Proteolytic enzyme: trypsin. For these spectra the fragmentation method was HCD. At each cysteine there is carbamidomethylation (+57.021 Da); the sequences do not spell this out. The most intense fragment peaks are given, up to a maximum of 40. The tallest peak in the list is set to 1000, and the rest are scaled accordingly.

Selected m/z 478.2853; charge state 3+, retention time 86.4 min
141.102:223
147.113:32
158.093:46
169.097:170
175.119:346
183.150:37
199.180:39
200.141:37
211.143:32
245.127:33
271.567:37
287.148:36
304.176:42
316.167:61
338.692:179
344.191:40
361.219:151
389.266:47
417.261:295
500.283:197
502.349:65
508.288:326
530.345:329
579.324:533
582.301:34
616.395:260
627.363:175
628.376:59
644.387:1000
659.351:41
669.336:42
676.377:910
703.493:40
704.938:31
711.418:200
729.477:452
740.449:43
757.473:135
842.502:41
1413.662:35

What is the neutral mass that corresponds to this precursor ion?
1431.834 Da, from (m/z − 1.00728) × 3.

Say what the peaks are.
m/z 175.119: y1 +R
m/z 361.219: y3 +SV
m/z 508.288: y4 +F
m/z 579.324: y5 +A
m/z 676.377: y6 +P
m/z 338.692: y6²⁺
m/z 304.176: b2 +RF
m/z 417.261: b3 +I
m/z 530.345: b4 +L
m/z 644.387: b5 +N
m/z 757.473: b6 +L
m/z 158.093: y1-NH3
m/z 344.191: y3-NH3
m/z 659.351: y6-NH3
m/z 500.283: y9-NH3²⁺
m/z 287.148: b2-NH3
m/z 627.363: b5-NH3
m/z 740.449: b6-NH3
m/z 389.266: a3
m/z 502.349: a4
m/z 616.395: a5
m/z 729.477: a6
m/z 141.102: int(PA-CO)
m/z 169.097: int(PA)
m/z 183.150: int(LP-CO)
m/z 211.143: int(LP)
m/z 316.167: int(PAF)

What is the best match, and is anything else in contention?
RFILNLPAFSVR
Chance of being right: 0.99

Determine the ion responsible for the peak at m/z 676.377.
m/z 676.377 is identified as y6, representing the last 6 residues (PAFSVR), charge 1+.

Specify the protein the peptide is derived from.
Proteasome subunit beta (PSMB2, F6WL01), residues 170 to 181.

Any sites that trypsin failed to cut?
1 missed: after R1.

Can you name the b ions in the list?
b2, b3, b4, b5 and b6.